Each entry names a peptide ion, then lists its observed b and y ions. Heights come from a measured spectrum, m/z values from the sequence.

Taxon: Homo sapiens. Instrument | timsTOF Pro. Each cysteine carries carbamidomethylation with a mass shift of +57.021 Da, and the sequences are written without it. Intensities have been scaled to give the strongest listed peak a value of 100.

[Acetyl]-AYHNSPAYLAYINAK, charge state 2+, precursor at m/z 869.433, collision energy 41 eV
277.118 52 b2
332.193 78 y3
414.177 45 b3
445.277 43 y4
528.220 70 b4
608.340 33 y5
615.252 92 b5
679.377 44 y6
712.305 30 b6
783.342 14 b7
792.461 100 y7
946.405 49 b8
955.525 33 y8
1026.562 25 y9
1059.489 28 b9
1123.615 35 y10
1130.526 67 b10
1210.647 16 y11
1324.690 31 y12
1461.749 52 y13
1591.754 30 b14

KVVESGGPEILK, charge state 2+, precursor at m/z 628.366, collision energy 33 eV
228.171 46 b2
260.197 92 y2
373.281 13 y3
456.282 30 b4
502.324 48 y4
543.314 26 b5
599.376 83 y5
656.398 68 y6
657.357 56 b7
713.419 81 y7
800.451 18 y8
883.452 100 b9
929.494 57 y9
996.536 51 b10
1028.562 52 y10
1109.620 40 b11
1127.631 13 y11

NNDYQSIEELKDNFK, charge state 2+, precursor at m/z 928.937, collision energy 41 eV
229.093 100 b2
294.181 33 y2
344.120 85 b3
408.224 25 y3
507.183 59 b4
523.251 47 y4
635.242 41 b5
651.346 82 y5
722.274 34 b6
764.430 37 y6
835.358 32 b7
893.473 25 y7
964.401 16 b8
1022.515 24 y8
1093.443 28 b9
1135.599 13 y9
1206.527 14 b10
1222.631 59 y10
1334.622 17 b11
1350.690 15 y11
1513.753 7 y12
1563.692 28 b13

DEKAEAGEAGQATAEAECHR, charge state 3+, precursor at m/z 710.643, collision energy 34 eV
312.178 100 y2
373.172 70 b3
444.209 76 b4
472.209 48 y3
522.730 57 y9^2
573.251 77 b5
601.251 48 y4
644.289 62 b6
665.299 90 b14^2
672.288 80 y5
701.310 44 b7
743.821 32 y14^2
779.339 83 y15^2
801.331 57 y6
830.353 65 b8
872.368 13 y7
879.379 71 y17^2
901.390 62 b9
958.411 24 b10
973.416 79 y8
1086.470 54 b11
1157.507 15 b12